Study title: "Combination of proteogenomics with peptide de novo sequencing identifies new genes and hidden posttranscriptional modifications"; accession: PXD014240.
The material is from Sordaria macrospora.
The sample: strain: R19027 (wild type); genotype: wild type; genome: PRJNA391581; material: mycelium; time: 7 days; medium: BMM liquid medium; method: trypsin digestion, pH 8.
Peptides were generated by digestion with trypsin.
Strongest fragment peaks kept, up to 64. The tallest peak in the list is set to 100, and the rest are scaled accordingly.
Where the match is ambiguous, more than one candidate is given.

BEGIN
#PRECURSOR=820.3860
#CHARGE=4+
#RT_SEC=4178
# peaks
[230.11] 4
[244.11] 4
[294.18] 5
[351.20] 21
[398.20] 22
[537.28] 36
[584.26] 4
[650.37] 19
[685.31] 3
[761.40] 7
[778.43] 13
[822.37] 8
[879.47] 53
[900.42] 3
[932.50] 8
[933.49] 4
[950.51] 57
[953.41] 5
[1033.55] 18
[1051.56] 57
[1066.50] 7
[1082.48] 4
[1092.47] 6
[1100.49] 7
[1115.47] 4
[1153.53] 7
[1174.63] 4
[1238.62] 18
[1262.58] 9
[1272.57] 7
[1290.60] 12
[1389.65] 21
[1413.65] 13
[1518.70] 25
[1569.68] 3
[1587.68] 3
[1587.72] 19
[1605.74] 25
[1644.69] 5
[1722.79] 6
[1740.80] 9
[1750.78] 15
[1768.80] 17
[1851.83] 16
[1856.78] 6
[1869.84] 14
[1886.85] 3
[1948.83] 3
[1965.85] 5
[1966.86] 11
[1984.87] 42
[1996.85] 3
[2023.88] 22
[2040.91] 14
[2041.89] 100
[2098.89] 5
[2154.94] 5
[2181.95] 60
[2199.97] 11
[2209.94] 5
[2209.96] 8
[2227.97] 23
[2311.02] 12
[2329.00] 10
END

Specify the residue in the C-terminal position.
Lysine, symbol K.

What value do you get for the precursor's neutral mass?
It comes to 3277.515 Da, via (m/z − 1.00728) × 4.

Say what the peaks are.
m/z 294.18: y2 +FK
m/z 351.20: y3 +G
m/z 537.28: y4 +W
m/z 650.37: y5 +I
m/z 778.43: y6 +Q
m/z 879.47: y7 +T
m/z 950.51: y8 +A
m/z 1051.56: y9 +T
m/z 398.20: b4
m/z 584.26: b6 +GE
m/z 685.31: b7 +T
m/z 822.37: b8 +H
m/z 953.41: b9 +M
m/z 1066.50: b10 +L
m/z 1153.53: b11 +S
m/z 1389.65: b13 +HV
m/z 1518.70: b14 +E
m/z 1605.74: b15 +S
m/z 1768.80: b16 +Y
m/z 1869.84: b17 +T
m/z 1984.87: b18 +D
m/z 2041.89: b19 +G
m/z 2227.97: b20 +W
m/z 2329.00: b21 +T
m/z 761.40: y6-NH3
m/z 932.50: y8-H2O
m/z 1033.55: y9-H2O
m/z 1272.57: b12-H2O
m/z 1587.72: b15-H2O
m/z 1750.78: b16-H2O
m/z 1851.83: b17-H2O
m/z 1966.86: b18-H2O
m/z 2023.88: b19-H2O
m/z 2209.96: b20-H2O
m/z 2311.02: b21-H2O
m/z 1740.80: a16
m/z 2199.97: a20
m/z 230.11: int. TQ
m/z 244.11: int. GW

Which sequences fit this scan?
{"KGPN(+0.98)GETHMLSHVESYTDGWTATQIWGFK": "95%"}

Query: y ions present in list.
y2, y3, y4, y5, y6, y7, y8 and y9.

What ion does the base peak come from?
Identity of m/z 2041.89: b19 - the first 19 residues (KGPNGETHMLSHVESYTDG), charge 1+.

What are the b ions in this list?
b4, b6, b7, b8, b9, b10, b11, b13, b14, b15, b16, b17, b18, b19, b20 and b21.

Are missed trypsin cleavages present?
The number of missed sites is 1: after K1.